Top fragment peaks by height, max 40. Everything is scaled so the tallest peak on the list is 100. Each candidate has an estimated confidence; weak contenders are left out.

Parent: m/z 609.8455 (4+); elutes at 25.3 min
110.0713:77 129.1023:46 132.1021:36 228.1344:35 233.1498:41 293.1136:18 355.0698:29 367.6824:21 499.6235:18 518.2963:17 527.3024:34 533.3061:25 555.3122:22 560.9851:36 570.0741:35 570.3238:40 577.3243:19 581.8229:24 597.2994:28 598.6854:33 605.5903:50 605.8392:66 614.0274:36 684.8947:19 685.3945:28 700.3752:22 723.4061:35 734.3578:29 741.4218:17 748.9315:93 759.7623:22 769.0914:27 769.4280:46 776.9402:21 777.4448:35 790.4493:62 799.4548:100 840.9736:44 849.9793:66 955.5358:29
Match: KRAQSELAAHQKKILHVDNHI (0.90)
Modified residues: none
Elemental formula: C106H178N36O30
Calculated mass: 2435.3510 Da
Mass error: +0.8 ppm
Bonds covered: 8 of 20
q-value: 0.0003
Protein: Proteasome subunit alpha type-1 (PSMA1, P25786)
Position in protein: 50-70
Organism: Homo sapiens
Precursor neutral mass: 2435.353 Da
Residues whose order the peaks leave open: K1-E6, L7-A8, H10-L15, V17-D18
Fragment ions:
110.07,immonium H
605.84,precursor-NH3++++ iso1
605.59,precursor-NH3++++
769.43,b(20)+++ iso1
132.10,y(1)
614.03,b(16)+++
723.41,b(19)+++
777.44,y(13)++ iso1
955.54,b(9)
734.36,y(6)
597.30,y(5)
685.39,b(18)+++
769.09,b(20)+++
700.38,b(6)
776.94,y(13)++
367.68,y(6)++
741.42,y(12)++
518.30,y(13)+++

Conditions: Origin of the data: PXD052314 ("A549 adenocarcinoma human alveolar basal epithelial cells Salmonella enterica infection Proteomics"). Species listed for the study: Escherichia coli and Homo sapiens. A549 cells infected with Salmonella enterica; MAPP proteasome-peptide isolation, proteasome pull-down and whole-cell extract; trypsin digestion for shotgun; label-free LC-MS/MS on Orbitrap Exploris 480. Conditions of this sample: strain: A549; material: cells. Measurement was carried out with no protease digestion. How were the spectra acquired? On Orbitrap Exploris 480, using HCD.